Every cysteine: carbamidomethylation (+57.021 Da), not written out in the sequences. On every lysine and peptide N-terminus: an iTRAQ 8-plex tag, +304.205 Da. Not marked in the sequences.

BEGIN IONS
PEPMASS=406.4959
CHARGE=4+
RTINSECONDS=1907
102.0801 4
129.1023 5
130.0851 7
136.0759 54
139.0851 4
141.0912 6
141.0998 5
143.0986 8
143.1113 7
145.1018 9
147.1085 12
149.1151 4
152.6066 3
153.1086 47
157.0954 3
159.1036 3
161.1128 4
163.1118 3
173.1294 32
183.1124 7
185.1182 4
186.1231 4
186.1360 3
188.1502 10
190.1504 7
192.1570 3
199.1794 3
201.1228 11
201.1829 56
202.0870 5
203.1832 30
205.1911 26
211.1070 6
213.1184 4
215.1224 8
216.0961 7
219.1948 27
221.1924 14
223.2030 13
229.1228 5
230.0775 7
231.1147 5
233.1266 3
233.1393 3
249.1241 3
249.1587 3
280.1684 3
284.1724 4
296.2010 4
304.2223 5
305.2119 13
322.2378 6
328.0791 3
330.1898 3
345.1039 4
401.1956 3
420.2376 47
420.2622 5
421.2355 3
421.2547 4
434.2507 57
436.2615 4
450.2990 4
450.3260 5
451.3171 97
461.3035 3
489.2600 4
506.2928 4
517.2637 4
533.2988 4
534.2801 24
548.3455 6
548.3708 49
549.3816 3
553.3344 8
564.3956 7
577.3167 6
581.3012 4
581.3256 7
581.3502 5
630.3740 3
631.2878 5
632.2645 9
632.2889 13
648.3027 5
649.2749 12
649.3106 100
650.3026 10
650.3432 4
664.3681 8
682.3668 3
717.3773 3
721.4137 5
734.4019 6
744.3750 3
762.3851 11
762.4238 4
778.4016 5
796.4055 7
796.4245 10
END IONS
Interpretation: DNDLISLPK (prob. 98%)
Modifications: only the fixed ones
Chemical formula: C58[13C]14H123N17[15N]2O22
Mass error: +2.7 ppm
Explained intensity: 32%
Cleavages seen: 6 of 8
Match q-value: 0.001
Protein's organism: Felis catus
Measured neutral mass: 1621.954 Da
Order not shown by the fragments: I5-L7
Interpreted peaks: 305.2119 whole tag, 420.2376 b1, 451.3171 y1, 506.2928 a2, 534.2801 b2, 548.3708 y2, 631.2878 b3-H2O, 632.2889 b3-NH3, 649.3106 b3, 744.3750 b4-H2O, 762.3851 b4

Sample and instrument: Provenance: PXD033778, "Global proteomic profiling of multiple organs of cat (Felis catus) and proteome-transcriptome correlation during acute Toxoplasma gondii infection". The sample was sourced from Felis catus. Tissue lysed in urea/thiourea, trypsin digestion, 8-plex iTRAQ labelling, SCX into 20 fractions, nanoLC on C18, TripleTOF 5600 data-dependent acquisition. The sample: time: 7 days post-infection. Peptides were produced with trypsin as the protease. Measured on TripleTOF 5600.